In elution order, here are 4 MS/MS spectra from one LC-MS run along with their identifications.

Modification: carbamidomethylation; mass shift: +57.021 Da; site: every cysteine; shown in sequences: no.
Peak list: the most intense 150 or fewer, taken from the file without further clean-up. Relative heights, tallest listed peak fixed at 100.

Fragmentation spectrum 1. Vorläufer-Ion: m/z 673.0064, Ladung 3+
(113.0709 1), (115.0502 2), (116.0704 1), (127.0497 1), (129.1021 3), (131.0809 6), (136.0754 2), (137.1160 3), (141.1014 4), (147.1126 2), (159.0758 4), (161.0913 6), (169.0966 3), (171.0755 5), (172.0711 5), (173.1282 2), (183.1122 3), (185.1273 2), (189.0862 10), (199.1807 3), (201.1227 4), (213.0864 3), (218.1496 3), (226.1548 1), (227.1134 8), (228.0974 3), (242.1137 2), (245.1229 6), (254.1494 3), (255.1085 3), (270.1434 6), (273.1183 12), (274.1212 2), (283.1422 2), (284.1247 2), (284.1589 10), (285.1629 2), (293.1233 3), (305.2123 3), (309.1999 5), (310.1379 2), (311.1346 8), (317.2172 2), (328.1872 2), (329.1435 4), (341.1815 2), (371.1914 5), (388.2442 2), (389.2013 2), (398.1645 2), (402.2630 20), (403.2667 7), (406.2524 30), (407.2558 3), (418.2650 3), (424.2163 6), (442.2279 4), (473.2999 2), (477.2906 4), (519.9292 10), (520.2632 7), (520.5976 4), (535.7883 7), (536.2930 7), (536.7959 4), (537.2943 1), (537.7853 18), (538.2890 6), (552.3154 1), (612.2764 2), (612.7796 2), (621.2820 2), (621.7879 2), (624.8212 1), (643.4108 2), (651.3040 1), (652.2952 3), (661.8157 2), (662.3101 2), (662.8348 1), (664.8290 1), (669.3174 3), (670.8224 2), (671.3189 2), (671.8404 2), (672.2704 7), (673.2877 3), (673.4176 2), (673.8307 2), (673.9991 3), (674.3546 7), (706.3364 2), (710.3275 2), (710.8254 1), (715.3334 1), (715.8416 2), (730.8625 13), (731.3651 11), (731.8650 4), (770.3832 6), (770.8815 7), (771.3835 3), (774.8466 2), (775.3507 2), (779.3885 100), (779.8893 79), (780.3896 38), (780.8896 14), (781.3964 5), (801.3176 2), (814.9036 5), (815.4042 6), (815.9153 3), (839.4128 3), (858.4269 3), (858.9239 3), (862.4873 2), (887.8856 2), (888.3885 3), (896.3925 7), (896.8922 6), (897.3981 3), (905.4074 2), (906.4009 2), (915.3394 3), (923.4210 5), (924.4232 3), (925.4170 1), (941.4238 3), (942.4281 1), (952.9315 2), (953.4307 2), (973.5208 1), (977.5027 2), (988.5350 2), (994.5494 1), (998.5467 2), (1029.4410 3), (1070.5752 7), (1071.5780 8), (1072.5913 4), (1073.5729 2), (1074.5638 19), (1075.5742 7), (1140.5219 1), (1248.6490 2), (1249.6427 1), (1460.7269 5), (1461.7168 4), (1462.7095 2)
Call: TSLSAPPN[Deamidated]SSSTENPKTVAK
Conf.: 0.90
Next best: TSLSAPPNSSSTEN[Deamidated]PKTVAK (0.10)
Assigned peaks (first sequence): 129.1021 y1-H2O, 131.0809 int SA-CO, 141.1014 int AP-CO, 147.1126 y1, 159.0758 int SA, 161.0913 a2, 169.0966 int AP, 171.0755 b2-H2O, 189.0862 b2, 201.1227 y2-NH3, 213.0864 int PN[Deamidated], 218.1496 y2, 226.1548 int PK, 284.1589 b3-H2O, 285.1629 b3-H2O iso1, 310.1379 int PPN[Deamidated], 317.2172 y3, 371.1914 b4-H2O, 389.2013 b4, 418.2650 y4, 442.2279 b5-H2O, 537.7853 y10++, 538.2890 y10++ iso1, 624.8212 y12++, 643.4108 y6, 730.8625 y14++, 731.3651 y14++ iso1, 731.8650 y14++ iso2, 770.3832 y15-H2O++, 770.8815 y15-NH3++, 771.3835 y15-NH3++ iso1, 779.3885 y15++, 779.8893 y15++ iso1, 780.3896 y15++ iso2, 780.8896 y15++ iso3, 814.9036 y16++, 815.4042 y16++ iso1, 858.4269 y17++, 858.9239 y17++ iso1, 1074.5638 y10, 1075.5742 y10 iso1, 1248.6490 y12, 1249.6427 y12 iso1, 1460.7269 y14

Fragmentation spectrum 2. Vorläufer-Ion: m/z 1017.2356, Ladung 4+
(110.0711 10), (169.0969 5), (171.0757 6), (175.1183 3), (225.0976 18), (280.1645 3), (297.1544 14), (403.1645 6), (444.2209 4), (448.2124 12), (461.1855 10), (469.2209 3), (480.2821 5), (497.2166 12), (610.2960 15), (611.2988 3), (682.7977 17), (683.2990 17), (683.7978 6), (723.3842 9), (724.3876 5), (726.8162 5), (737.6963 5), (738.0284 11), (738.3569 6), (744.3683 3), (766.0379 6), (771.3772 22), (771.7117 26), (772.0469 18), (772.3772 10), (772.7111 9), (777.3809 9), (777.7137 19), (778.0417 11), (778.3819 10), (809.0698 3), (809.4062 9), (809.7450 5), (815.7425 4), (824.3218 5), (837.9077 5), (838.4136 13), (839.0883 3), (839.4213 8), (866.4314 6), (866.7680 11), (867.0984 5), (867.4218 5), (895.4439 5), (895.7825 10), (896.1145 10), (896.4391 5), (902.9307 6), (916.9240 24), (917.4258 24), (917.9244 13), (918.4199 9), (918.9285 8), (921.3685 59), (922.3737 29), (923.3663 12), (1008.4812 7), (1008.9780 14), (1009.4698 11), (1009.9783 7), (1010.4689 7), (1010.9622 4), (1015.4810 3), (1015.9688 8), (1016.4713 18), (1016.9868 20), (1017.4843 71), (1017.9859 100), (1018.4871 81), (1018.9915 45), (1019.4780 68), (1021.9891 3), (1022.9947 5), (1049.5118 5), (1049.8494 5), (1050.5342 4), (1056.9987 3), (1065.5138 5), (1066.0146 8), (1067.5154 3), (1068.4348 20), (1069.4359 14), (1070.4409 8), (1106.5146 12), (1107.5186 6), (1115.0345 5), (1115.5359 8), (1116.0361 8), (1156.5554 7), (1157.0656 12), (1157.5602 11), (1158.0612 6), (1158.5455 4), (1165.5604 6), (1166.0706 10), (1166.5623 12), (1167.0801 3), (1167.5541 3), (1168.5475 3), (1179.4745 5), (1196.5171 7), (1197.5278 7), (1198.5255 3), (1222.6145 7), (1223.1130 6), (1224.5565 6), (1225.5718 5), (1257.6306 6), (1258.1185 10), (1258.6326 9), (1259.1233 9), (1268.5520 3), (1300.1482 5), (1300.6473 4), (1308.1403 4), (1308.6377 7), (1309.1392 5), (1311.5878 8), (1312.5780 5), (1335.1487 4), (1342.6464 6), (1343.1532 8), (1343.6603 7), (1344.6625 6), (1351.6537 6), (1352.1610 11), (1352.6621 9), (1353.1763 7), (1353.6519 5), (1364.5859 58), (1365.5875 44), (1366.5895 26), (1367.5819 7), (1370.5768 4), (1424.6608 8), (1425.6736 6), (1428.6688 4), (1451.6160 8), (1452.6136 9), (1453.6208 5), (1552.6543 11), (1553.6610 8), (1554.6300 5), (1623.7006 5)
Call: HSPNCPFVKGEHTQNVPLSVTLATSPAQFPCTDGTDR
Conf.: 0.99
Assigned peaks: 110.0711 imm(H), 169.0969 int PA, 175.1183 y1, 225.0976 b2, 297.1544 int PAQ, 444.2209 int PAQF, 448.2124 y4, 461.1855 y8++, 682.7977 y12++, 683.2990 y12++ iso1, 683.7978 y12++ iso2, 777.3809 b21+++, 777.7137 b21+++ iso1, 778.0417 b21+++ iso2, 778.3819 b21+++ iso3, 824.3218 y7, 916.9240 b16++, 917.4258 b16++ iso1, 917.9244 b16++ iso2, 918.4199 b16++ iso3, 921.3685 y8, 922.3737 y8 iso1, 1021.9891 b18++, 1049.5118 b9-H2O, 1056.9987 b19-NH3++, 1065.5138 b19++, 1066.0146 b19++ iso1, 1067.5154 b9, 1068.4348 y9, 1069.4359 y9 iso1, 1070.4409 y9 iso2, 1106.5146 b10-H2O, 1107.5186 b10-H2O iso1, 1115.0345 b20++, 1115.5359 b20++ iso1, 1116.0361 b20++ iso2, 1156.5554 b21-H2O++, 1157.0656 b21-NH3++, 1157.5602 b21-NH3++ iso1, 1158.0612 b21-NH3++ iso2, 1158.5455 y22-NH3++, 1165.5604 b21++, 1166.0706 b21++ iso1, 1166.5623 b21++ iso2, 1179.4745 y10-NH3, 1196.5171 y10, 1197.5278 y10 iso1, 1198.5255 y10 iso2, 1257.6306 b23++, 1308.1403 b24++, 1308.6377 b24++ iso1, 1309.1392 b24++ iso2, 1342.6464 b25-H2O++, 1343.1532 b25-H2O++ iso1, 1343.6603 b25-H2O++ iso2, 1351.6537 b25++, 1352.1610 b25++ iso1, 1352.6621 b25++ iso2, 1364.5859 y12, 1365.5875 y12 iso1, 1366.5895 y12 iso2, 1367.5819 y12 iso3, 1451.6160 y13, 1452.6136 y13 iso1, 1453.6208 y13 iso2, 1552.6543 y14, 1553.6610 y14 iso1, 1623.7006 y15

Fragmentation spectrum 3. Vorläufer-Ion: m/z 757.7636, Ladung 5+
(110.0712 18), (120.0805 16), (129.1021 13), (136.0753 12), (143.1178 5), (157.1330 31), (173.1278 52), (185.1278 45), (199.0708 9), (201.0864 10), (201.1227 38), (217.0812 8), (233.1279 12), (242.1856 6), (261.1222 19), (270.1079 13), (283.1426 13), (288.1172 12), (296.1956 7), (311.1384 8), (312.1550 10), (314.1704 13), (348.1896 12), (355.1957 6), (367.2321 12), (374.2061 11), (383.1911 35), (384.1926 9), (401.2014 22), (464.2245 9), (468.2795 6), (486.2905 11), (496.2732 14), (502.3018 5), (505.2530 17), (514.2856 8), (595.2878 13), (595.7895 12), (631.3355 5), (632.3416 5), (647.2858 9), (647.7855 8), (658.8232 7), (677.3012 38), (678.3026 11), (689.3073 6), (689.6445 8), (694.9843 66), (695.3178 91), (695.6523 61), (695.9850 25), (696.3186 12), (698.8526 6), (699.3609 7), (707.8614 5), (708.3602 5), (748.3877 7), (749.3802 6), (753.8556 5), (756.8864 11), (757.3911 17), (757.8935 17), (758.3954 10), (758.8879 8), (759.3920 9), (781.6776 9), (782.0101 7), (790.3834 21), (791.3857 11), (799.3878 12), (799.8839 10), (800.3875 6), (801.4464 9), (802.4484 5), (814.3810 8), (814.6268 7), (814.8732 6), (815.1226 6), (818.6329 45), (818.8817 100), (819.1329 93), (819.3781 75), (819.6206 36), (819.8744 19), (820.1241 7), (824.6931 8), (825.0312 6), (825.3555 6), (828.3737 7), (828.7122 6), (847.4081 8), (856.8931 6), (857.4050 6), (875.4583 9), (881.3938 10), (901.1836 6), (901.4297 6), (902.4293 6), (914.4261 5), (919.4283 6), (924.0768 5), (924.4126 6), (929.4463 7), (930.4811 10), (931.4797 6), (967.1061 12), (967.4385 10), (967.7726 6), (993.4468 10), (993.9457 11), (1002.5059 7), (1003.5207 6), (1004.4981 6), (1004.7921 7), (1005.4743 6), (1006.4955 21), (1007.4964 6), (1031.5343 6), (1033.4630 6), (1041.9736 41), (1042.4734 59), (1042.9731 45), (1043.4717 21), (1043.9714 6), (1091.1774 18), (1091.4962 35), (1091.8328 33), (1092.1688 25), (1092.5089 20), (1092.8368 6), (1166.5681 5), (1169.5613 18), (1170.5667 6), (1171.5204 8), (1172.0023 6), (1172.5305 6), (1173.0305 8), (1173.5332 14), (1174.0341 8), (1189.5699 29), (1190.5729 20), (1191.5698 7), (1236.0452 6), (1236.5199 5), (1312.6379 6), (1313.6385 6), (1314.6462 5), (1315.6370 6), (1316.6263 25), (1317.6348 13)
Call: IAESIPYLKEGIESGDPGTDDGRFYFHLGDAMQR
Conf.: 0.99
Assigned peaks: 110.0712 imm(H), 120.0805 imm(F), 136.0753 imm(Y), 157.1330 a2, 185.1278 b2, 270.1079 int GDP, 288.1172 int AES, 314.1704 b3, 374.2061 int IPY, 383.1911 b4-H2O, 384.1926 b4-H2O iso1, 401.2014 b4, 464.2245 y8++, 486.2905 a5, 496.2732 b5-H2O, 502.3018 int PYLK, 505.2530 y4, 514.2856 b5, 677.3012 y6, 678.3026 y6 iso1, 694.9843 y18+++, 695.3178 y18+++ iso1, 695.6523 y18+++ iso2, 695.9850 y18+++ iso3, 790.3834 y7, 791.3857 y7 iso1, 799.3878 y13++, 799.8839 y13++ iso1, 800.3875 y13++ iso2, 856.8931 y14++, 924.0768 y25+++, 924.4126 y25+++ iso1, 993.4468 y17++, 993.9457 y17++ iso1, 1033.4630 y18-NH3++, 1041.9736 y18++, 1042.4734 y18++ iso1, 1042.9731 y18++ iso2, 1043.4717 y18++ iso3, 1091.1774 y29+++, 1171.5204 y21++, 1236.0452 y22++

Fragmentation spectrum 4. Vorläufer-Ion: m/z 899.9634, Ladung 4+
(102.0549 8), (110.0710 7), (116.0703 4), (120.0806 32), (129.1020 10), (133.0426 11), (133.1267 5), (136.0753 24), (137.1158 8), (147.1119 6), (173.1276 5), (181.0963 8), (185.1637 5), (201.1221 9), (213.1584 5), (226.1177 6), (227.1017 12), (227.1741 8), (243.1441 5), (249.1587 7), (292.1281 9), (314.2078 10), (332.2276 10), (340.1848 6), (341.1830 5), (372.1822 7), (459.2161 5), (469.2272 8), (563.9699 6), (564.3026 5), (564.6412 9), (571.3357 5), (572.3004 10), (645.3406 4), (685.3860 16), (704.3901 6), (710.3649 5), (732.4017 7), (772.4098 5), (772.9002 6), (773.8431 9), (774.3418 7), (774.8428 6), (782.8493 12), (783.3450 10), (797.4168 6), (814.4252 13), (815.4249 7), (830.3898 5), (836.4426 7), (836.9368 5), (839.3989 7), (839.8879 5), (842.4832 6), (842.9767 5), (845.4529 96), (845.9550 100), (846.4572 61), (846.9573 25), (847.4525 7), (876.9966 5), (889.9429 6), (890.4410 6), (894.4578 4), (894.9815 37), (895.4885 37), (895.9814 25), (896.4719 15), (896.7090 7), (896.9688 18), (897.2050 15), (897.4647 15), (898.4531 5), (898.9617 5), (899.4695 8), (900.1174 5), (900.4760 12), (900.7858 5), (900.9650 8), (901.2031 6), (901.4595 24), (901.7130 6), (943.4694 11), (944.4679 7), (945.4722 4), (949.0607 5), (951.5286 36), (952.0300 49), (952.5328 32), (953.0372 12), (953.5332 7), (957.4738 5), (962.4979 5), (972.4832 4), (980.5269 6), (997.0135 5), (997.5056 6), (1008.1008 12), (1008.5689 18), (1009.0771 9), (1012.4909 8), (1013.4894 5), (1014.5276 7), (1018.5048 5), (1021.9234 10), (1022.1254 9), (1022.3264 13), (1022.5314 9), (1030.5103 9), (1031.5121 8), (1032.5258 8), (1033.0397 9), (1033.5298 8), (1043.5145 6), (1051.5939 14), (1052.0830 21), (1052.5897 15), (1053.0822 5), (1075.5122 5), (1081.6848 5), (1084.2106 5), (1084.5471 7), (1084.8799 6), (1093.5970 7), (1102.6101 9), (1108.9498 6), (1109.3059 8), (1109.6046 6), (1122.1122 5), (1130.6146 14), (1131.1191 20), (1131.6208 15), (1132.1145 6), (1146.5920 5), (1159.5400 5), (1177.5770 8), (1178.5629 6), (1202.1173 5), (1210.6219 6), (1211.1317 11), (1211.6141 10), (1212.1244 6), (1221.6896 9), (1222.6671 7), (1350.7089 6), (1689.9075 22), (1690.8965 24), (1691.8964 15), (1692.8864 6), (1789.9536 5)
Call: NKESLLEESFCGTSIIVPELEGALYLKEDGKK
Conf.: 0.99
Assigned peaks: 102.0549 imm(E), 120.0806 imm(F), 129.1020 y1-H2O, 133.0426 imm(C(cam)), 136.0753 imm(Y), 147.1119 y1, 173.1276 int SL-CO, 185.1637 int IV-CO, 201.1221 int SL, 213.1584 int IV, 226.1177 b2-NH3, 227.1017 int PE, 227.1741 int LL, 243.1441 b2, 314.2078 int SLL, 332.2276 y3, 340.1848 int PEL, 372.1822 b3, 459.2161 b4, 469.2272 int PELE, 563.9699 y15+++, 564.3026 y15+++ iso1, 564.6412 y15+++ iso2, 572.3004 b5, 685.3860 b6, 704.3901 y6, 732.4017 y13++, 782.8493 b14-H2O++, 783.3450 b14-H2O++ iso1, 797.4168 b7-NH3, 814.4252 b7, 815.4249 b7 iso1, 836.4426 y15-H2O++, 836.9368 y15-H2O++ iso1, 839.3989 b15-H2O++, 839.8879 b15-NH3++, 845.4529 y15++, 845.9550 y15++ iso1, 846.4572 y15++ iso2, 846.9573 y15++ iso3, 894.9815 y16++, 895.4885 y16++ iso1, 943.4694 b8, 944.4679 b8 iso1, 945.4722 b8 iso2, 951.5286 y17++, 952.0300 y17++ iso1, 952.5328 y17++ iso2, 953.0372 y17++ iso3, 980.5269 y8, 1012.4909 b9-H2O, 1013.4894 b9-H2O iso1, 1030.5103 b9, 1031.5121 b9 iso1, 1051.5939 y19++, 1093.5970 y20-NH3++, 1122.1122 y21-NH3++, 1130.6146 y21++, 1131.1191 y21++ iso1, 1131.6208 y21++ iso2, 1132.1145 y21++ iso3, 1159.5400 b10-H2O, 1177.5770 b10, 1202.1173 y22-NH3++, 1210.6219 y22++, 1211.1317 y22++ iso1, 1221.6896 y11, 1350.7089 y12, 1689.9075 y15, 1690.8965 y15 iso1, 1691.8964 y15 iso2, 1692.8864 y15 iso3

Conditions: Organism of origin: Homo sapiens. Digestion was done with trypsin. Fragmentation method: HCD.